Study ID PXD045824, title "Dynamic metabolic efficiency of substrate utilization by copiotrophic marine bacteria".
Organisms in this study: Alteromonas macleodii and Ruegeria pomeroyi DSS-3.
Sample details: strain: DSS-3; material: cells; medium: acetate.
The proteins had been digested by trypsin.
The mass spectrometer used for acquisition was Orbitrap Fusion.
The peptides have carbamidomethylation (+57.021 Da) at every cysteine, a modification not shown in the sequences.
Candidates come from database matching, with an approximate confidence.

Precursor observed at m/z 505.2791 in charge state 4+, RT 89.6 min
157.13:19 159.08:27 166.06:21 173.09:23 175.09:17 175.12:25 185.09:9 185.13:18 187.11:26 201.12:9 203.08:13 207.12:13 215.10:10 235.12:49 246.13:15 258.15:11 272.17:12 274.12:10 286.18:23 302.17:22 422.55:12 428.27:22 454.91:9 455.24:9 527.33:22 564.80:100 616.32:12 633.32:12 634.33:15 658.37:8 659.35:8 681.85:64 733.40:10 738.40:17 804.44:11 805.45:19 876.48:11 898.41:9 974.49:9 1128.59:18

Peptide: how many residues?
Number of residues: 19.

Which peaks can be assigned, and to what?
internal AI-CO at 157.13; b2 at 159.08; internal TA at 173.09; y1 at 175.12; internal AI at 185.13; internal VT at 201.12; internal PH-CO at 207.12; internal PH at 235.12; b3 at 258.15; y2 at 272.17; internal TAI at 286.18; y11+++ at 422.55; y3 at 428.27; y12+++ at 454.91; y12+++ iso1 at 455.24; y10++ at 564.80; y11++ at 633.32; y12++ at 681.85; b15++ at 738.40; y10 at 1128.59

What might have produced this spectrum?
TGVTAILPHPGNVFADRPR, 99%

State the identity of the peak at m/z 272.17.
The signal at m/z 272.17 is annotated y2: the last 2 residues (PR), charge 1+.